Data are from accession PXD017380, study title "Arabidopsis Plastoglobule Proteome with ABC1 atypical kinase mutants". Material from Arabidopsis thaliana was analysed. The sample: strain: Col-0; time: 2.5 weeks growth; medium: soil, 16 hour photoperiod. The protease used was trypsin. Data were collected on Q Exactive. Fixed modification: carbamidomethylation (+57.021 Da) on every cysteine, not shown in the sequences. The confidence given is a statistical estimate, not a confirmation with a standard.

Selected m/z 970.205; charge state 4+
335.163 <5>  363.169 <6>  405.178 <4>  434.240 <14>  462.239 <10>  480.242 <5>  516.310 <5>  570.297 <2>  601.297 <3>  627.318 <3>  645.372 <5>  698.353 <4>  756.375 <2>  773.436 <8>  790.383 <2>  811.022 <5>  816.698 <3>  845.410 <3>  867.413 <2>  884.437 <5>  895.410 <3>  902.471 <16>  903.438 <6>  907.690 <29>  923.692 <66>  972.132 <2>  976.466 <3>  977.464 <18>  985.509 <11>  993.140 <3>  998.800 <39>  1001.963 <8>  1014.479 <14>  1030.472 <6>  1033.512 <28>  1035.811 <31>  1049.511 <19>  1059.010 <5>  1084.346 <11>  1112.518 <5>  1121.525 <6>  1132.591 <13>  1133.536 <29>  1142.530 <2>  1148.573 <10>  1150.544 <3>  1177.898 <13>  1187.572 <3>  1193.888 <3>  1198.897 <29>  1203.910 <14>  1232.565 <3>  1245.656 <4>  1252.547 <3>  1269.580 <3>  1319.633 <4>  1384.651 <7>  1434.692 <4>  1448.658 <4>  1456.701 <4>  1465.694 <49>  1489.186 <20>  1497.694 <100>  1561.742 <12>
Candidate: EGPPVFEQPEMTYEKLM(ox)EYGNM(ox)LVMEQENVKR
How sure: 40%
Other possibilities: EGPPVFEQPEMTYEKLMEYGNM(ox)LVM(ox)EQENVKR (35%); EGPPVFEQPEMTYEKLM(ox)EYGNMLVM(ox)EQENVKR (5%)
Measured neutral mass: 3876.791 Da
Assigned peaks (top candidate): b4-H2O (363.169), internal-FEQ (405.178), b5-H2O (462.239), b5 (480.242), internal-PPVFE (570.297), b6 (627.318), y5 (645.372), internal-PPVFEQ (698.353), b7 (756.375), y6 (773.436), b8 (884.437), y7 (902.471), y30⁴⁺ (923.692), y24³⁺ (998.800), y16²⁺ (1001.963), y8 (1033.512), y17-H2O²⁺ (1049.511), y9 (1132.591), y27³⁺ (1133.536), y29³⁺ (1198.897), y10 (1245.656), y22²⁺ (1384.651), y24-CH4SO²⁺ (1465.694), y24-NH3²⁺ (1489.186), y24²⁺ (1497.694), y25²⁺ (1561.742)